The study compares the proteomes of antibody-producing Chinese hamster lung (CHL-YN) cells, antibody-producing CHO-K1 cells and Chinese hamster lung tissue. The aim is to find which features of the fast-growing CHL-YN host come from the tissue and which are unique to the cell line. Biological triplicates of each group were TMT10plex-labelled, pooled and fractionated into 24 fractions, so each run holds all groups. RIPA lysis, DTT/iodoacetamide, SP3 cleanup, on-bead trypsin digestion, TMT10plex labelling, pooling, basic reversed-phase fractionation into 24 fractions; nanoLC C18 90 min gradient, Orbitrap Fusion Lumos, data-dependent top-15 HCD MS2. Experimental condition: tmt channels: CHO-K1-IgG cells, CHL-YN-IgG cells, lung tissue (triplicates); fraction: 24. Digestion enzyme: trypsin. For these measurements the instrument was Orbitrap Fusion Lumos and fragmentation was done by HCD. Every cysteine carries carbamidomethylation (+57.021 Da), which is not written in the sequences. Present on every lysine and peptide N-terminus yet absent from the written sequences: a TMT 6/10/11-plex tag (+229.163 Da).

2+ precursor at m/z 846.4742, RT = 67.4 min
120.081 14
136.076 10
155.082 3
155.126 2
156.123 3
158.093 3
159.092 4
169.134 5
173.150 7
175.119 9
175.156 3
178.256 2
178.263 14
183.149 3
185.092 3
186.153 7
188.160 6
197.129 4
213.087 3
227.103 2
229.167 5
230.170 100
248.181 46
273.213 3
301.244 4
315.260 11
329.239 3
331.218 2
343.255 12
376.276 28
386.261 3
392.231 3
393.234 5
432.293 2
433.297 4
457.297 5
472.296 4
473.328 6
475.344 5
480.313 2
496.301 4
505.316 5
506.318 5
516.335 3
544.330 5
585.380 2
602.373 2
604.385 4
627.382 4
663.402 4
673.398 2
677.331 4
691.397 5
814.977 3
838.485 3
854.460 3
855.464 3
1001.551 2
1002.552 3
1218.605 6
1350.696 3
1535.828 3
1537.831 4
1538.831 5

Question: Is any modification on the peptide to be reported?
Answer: No, none.

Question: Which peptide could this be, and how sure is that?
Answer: INSFYSFEVK
How sure: 0.99

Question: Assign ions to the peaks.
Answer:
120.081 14 F immonium
136.076 10 Y immonium
155.082 3 ?
155.126 2 ?
156.123 3 ?
158.093 3 ?
159.092 4 ?
169.134 5 ?
173.150 7 ?
175.119 9 ?
175.156 3 ?
178.256 2 ?
178.263 14 ?
183.149 3 ?
185.092 3 ?
186.153 7 ?
188.160 6 ?
197.129 4 ?
213.087 3 ?
227.103 2 ?
229.167 5 ?
230.170 100 whole tag
248.181 46 ?
273.213 3 ?
301.244 4 ?
315.260 11 a1+
329.239 3 ?
331.218 2 ?
343.255 12 b1+
376.276 28 y1+
386.261 3 ?
392.231 3 ?
393.234 5 ?
432.293 2 ?
433.297 4 ?
457.297 5 b2+
472.296 4 ?
473.328 6 ?
475.344 5 y2+
480.313 2 ?
496.301 4 ?
505.316 5 ?
506.318 5 ?
516.335 3 a3+
544.330 5 b3+
585.380 2 ?
602.373 2 ?
604.385 4 y3+
627.382 4 ?
663.402 4 a4+
673.398 2 ?
677.331 4 ?
691.397 5 b4+
814.977 3 ?
838.485 3 y5+
854.460 3 b5+
855.464 3 b5+ iso1
1001.551 2 y6+
1002.552 3 y6+ iso1
1218.605 6 ?
1350.696 3 ?
1535.828 3 ?
1537.831 4 ?
1538.831 5 ?